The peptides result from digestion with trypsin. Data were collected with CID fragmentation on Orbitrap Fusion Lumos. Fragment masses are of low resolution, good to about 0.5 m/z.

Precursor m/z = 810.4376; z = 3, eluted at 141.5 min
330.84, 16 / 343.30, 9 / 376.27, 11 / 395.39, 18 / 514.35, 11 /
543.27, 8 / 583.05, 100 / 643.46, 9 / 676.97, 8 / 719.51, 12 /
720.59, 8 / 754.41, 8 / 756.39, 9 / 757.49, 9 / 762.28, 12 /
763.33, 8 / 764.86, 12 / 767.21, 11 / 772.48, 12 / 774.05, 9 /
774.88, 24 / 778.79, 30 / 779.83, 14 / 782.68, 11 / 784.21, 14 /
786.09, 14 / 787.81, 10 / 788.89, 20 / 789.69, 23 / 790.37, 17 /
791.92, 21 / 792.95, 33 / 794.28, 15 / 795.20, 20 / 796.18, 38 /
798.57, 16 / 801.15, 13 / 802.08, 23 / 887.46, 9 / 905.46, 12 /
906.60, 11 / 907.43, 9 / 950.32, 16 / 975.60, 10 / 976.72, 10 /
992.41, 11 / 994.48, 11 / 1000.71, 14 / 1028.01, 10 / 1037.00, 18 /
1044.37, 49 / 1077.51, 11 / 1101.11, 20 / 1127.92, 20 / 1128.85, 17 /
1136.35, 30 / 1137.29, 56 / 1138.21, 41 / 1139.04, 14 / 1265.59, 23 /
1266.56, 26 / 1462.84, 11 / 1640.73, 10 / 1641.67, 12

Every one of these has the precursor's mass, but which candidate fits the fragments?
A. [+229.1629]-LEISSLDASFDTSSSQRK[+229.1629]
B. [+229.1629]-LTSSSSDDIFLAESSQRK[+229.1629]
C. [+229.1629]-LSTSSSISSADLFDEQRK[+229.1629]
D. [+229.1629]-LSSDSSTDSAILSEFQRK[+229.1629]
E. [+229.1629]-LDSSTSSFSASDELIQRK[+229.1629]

Best fit: C
Matched b and y ion counts: 7 for A, 9 for B, 17 for C, 10 for D and 7 for E.

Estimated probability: 0.99
Annotated peaks:
| m/z | ion |
|---|---|
| 583.05 | y7^2 |
| 1044.37 | y17^2 |
| 1265.59 | b11 |
| 789.69 | y4 |
| 395.39 | y4^2 |
| 330.84 | y3^2 |
| 950.32 | y15^2 |
| 1000.71 | y16^2 |
| 719.51 | y10^2 |
| 772.48 | y4-NH3 |
| 905.46 | b7 |
| 1641.67 | b14 M+1 |
| 992.41 | b8 |
| 376.27 | y1 |
| 1028.01 | b17^2 |
| 1640.73 | b14 |
| 343.30 | b1 |
| 643.46 | y3-NH3 |
| 887.46 | b7-H2O or y5-NH3 |